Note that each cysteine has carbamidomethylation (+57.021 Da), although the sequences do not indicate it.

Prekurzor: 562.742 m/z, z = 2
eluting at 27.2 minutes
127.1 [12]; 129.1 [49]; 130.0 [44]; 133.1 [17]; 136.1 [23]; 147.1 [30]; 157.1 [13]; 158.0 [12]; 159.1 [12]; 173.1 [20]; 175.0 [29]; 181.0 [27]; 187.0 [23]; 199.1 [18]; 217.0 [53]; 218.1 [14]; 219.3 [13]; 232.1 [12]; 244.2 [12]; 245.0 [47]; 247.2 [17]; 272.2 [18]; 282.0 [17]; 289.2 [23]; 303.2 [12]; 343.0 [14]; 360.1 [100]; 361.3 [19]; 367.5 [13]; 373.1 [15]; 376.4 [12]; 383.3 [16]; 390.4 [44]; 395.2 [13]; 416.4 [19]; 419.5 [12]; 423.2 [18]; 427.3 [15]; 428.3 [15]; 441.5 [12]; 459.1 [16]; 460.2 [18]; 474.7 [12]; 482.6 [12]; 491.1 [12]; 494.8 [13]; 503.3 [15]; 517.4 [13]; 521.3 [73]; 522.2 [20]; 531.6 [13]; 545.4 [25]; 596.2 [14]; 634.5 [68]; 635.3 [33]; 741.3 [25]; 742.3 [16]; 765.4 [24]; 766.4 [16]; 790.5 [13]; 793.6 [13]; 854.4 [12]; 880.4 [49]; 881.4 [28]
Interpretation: DEDMLMTGGR
Conf.: high
Not ruled out: none
Monoisotopic mass: 1123.4638 Da
Backbone bonds with an ion: 8 of 9
Precursor neutral mass: 1123.469 Da
Residues the ladder does not order: D1-E2
Fragment assignments: 360.1 b3; 521.3 y5; 634.5 y6; 217.0 a2; 880.4 y8; 245.0 b2; 390.4 y4; 635.3 y6 isotope; 175.0 y1; 881.4 y8 isotope; 765.4 y7; 289.2 y3; 522.2 y5 isotope; 361.3 b3 isotope; 383.3 y7++; 766.4 y7 isotope; 157.1 y1-H2O; 491.1 b4; 232.1 y2

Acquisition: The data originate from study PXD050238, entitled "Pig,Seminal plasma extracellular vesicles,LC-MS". Organism of origin: Sus scrofa domesticus. The sample: strain: Yorkshire; material: seminal plasma extracellular vesicles; extract: ultracentrifugation-isolated vesicles, urea lysis, FASP trypsin digest. Cleavage enzyme: trypsin. Mass spectrometer: Orbitrap Fusion. Fragmentation method: HCD. Fragment masses are of low resolution, good to about 0.5 m/z.